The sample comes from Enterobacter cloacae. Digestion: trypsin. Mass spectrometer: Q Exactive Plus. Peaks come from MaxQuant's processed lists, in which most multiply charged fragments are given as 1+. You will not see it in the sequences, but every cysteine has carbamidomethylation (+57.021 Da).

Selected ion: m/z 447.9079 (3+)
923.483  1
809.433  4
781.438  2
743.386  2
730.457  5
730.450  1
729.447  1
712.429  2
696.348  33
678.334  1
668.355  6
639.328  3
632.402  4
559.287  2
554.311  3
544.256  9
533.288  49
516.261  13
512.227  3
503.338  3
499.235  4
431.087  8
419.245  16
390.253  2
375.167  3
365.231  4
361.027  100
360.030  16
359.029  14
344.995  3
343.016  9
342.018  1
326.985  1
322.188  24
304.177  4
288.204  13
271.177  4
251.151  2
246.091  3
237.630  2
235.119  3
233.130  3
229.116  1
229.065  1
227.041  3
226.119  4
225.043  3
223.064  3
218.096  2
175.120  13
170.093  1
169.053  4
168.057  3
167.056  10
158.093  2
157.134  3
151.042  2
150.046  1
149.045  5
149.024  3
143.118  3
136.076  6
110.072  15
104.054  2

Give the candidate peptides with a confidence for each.
ALHPYGGINMIR
ID confidence: 99%
Other contenders: none found

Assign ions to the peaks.
104.054 = imm. M, 110.072 = imm. H, 136.076 = imm. Y, 157.134 = a2, 158.093 = y1-NH3, 175.120 = y1, 218.096 = int. NM-CO, 235.119 = int. HP, 246.091 = int. NM, 251.151 = int. LH, 271.177 = y2-NH3, 288.204 = y2, 304.177 = b3-H2O, 322.188 = b3, 375.167 = int. PYGG, 419.245 = b4, 516.261 = y4-NH3, 533.288 = y4, 639.328 = b6, 668.355 = a7, 678.334 = b7-H2O, 696.348 = b7, 743.386 = y7-NH3, 781.438 = a8, 809.433 = b8, 923.483 = b9

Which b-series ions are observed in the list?
b3, b4, b6, b7, b8 and b9.

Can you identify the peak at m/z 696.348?
Ion b7 is the peak at m/z 696.348: the first 7 residues (ALHPYGG), charge 1+.

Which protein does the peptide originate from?
Formate acetyltransferase (pflB, A0A4Q2E9X4), residues 113 to 124 (not unique: other genes encoding it, 3).